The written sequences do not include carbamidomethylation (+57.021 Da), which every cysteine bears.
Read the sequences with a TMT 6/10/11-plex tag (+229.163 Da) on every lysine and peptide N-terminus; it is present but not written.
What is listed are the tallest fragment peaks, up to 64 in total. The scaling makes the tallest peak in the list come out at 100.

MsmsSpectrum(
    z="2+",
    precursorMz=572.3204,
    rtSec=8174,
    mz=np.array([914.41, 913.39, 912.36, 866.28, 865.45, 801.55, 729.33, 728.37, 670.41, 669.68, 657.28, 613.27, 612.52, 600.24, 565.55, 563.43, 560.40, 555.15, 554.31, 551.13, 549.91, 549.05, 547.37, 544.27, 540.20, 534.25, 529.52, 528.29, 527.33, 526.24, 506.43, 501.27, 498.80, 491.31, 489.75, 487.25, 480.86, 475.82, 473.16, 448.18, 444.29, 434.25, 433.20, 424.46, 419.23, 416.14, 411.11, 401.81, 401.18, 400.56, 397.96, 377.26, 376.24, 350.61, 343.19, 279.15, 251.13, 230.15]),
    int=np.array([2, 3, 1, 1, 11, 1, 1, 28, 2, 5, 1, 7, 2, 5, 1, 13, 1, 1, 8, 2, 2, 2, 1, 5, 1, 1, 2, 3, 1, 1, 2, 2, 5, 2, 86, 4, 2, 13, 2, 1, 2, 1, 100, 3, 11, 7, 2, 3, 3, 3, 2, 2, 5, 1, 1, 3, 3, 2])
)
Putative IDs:
- QEIQHLF (prob. 0.98)
Chemical formula: C50[13C]4H83N12[15N]O14
Mass error: -2.1 ppm
Cleavages seen: 5 of 6
Specificity: one end was not made by the enzyme
Marked peaks:
- 279.15: y2
- 416.14: y3
- 433.20: b5(2+)
- 487.25: b2
- 489.75: b6(2+)
- 544.27: y4
- 563.43: parent-H2O(2+)
- 600.24: b3
- 728.37: b4
- 729.33: b4 isotope
- 865.45: b5
- 866.28: b5 isotope

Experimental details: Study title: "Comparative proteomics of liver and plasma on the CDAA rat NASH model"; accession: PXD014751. The sample was prepared from Rattus norvegicus. Experimental condition: strain: Han Wistar (RjHan:WI); time: 12 weeks on diet; diet: CDAA and CSAA animals mixed in one TMT plex. The digestion used trypsin. Data were collected with CID fragmentation on Orbitrap Fusion Lumos. Low-resolution MS/MS; allow 0.5 m/z on fragment masses.